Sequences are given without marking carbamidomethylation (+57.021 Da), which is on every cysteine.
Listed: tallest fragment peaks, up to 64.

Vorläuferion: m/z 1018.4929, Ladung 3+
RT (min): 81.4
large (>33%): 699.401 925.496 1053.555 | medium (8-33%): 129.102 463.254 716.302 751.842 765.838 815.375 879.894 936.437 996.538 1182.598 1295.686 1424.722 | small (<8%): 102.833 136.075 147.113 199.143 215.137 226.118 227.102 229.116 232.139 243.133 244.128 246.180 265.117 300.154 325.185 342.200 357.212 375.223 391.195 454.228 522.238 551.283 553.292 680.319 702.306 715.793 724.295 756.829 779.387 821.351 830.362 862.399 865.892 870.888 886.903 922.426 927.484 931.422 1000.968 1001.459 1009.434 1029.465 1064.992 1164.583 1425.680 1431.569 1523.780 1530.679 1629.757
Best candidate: DKFMSDGKEETYVVELEGAPEPNIEVK - 99%
Calculated mass: 3052.4587 Da
Precursor error: -0.6 ppm
Backbone bonds with an ion: 16 of 26
Labelled peaks: 129.102 y1-18, 136.075 Imm-Y, 147.113 y1, 199.143 int(VV), 215.137 int(EL-28), 226.118 b2-18, 227.102 b2-17, 229.116 int(VE), 243.133 int(EL), 244.128 b2, 246.180 y2, 265.117 int(TY), 300.154 int(LEG), 325.185 int(PNI), 342.200 int(VEL), 357.212 y3-18, 375.223 y3, 391.195 b3, 454.228 int(EPNI), 463.254 y8^2, 522.238 b4, 551.283 int(PEPNI), 680.319 int(PEPNIE), 699.401 y6, 716.302 b12^2, 724.295 b6, 756.829 b13-18^2, 765.838 b13^2, 815.375 b14^2, 870.888 b15-18^2, 879.894 b15^2, 925.496 y8, 936.437 b16^2, 996.538 y9, 1000.968 b17^2, 1029.465 b18^2, 1053.555 y10, 1064.992 b19^2, 1164.583 y11-18, 1182.598 y11, 1295.686 y12, 1424.722 y13, 1523.780 y14, 1530.679 b13, 1629.757 b14

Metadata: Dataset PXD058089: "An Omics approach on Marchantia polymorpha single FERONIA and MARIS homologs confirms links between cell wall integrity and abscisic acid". Derived from Marchantia polymorpha. Sample conditions: run type: fraction series; material: thallus with rhizoids; pooled conditions: Tak-1, Tak-2, Mpfer-1, Mpmri-1; extract: strong cation exchange fractionation; fraction: SCX fraction 6. Cleaved with trypsin. Note that the data were acquired on Q Exactive Plus with HCD fragmentation.